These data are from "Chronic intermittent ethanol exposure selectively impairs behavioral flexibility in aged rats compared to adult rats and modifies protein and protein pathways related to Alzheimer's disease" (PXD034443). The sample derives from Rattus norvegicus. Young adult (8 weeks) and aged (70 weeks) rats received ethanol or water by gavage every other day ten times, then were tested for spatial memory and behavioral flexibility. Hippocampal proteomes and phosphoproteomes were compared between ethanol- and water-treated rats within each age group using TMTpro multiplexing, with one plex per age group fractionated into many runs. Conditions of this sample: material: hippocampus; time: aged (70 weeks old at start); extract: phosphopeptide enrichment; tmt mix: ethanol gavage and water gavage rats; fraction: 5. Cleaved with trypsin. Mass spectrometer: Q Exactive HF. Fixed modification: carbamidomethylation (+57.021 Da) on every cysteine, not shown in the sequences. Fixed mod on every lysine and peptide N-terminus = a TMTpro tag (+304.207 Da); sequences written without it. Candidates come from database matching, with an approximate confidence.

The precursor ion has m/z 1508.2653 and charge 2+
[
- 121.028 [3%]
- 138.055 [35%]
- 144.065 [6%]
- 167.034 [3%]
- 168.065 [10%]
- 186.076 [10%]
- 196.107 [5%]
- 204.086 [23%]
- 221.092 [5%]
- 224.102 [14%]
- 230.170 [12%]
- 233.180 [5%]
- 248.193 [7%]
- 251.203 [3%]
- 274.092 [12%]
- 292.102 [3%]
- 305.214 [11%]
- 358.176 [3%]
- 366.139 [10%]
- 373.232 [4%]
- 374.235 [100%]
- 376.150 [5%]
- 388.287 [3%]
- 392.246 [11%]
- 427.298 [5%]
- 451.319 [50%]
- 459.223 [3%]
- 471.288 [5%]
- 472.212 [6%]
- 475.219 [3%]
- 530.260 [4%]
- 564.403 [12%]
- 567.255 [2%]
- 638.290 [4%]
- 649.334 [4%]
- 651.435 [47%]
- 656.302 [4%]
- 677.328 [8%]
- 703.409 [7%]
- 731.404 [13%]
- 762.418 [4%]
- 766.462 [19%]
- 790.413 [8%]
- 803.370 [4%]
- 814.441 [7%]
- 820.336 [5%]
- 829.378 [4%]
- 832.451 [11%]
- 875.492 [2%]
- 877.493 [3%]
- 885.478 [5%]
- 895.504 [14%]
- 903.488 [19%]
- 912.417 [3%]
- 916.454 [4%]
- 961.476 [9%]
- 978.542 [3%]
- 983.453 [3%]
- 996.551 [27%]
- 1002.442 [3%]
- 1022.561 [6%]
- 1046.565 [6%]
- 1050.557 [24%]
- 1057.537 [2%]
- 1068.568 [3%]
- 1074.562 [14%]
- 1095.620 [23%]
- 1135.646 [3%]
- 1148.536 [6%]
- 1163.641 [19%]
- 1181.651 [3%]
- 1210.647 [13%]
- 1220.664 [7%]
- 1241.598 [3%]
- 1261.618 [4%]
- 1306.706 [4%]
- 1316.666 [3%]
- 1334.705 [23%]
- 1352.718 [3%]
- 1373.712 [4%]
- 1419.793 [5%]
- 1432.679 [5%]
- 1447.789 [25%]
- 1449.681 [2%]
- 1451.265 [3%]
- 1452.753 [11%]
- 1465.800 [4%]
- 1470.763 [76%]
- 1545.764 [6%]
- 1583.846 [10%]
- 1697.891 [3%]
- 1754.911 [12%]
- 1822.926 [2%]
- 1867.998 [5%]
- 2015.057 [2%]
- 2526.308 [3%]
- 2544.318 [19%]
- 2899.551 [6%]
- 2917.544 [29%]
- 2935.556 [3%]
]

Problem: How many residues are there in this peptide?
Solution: Number of residues: 21.

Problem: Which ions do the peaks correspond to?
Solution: 451.32 -> y(1) | 564.40 -> y(2) | 651.44 -> y(3) | 766.46 -> y(4) | 895.50 -> y(5) | 996.55 -> y(6) | 1095.62 -> y(7) | 1210.65 -> y(8) | 1373.71 -> y(9) | 1470.76 -> y(10) | 1583.85 -> y(11) | 1697.89 -> y(12) | 1754.91 -> y(13) | 1868.00 -> y(14) | 2015.06 -> y(15) | 2544.32 -> y(20) | 472.21 -> b(1) | 829.38 -> b(4) | 1148.54 -> b(7) | 1261.62 -> b(8) | 1432.68 -> b(10) | 1545.76 -> b(11) | 877.49 -> y(5)-H2O | 978.54 -> y(6)-H2O | 1452.75 -> y(10)-H2O | 2526.31 -> y(20)-H2O | 471.29 -> b(2)-H3PO4 | 731.40 -> b(4)-H3PO4 | 832.45 -> b(5)-H3PO4 | 912.42 -> b(5)-H2O | 903.49 -> b(6)-H3PO4 | 983.45 -> b(6)-H2O | 1050.56 -> b(7)-H3PO4 | 1163.64 -> b(8)-H3PO4 | 1220.66 -> b(9)-H3PO4 | 1334.71 -> b(10)-H3PO4 | 1447.79 -> b(11)-H3PO4 | 1822.93 -> b(14)-H3PO4 | 358.18 -> PPY internal | 376.15 -> PYD internal | 459.22 -> PPYT internal | 475.22 -> PYDV internal | 530.26 -> PPYTA internal | 677.33 -> PPYTAF internal | 305.21 -> intact tag

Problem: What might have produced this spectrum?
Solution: S(+79.97)PPYTAFLGNLPYDVTEDSIK
ID confidence: confident, 99%
Other possibilities: none in contention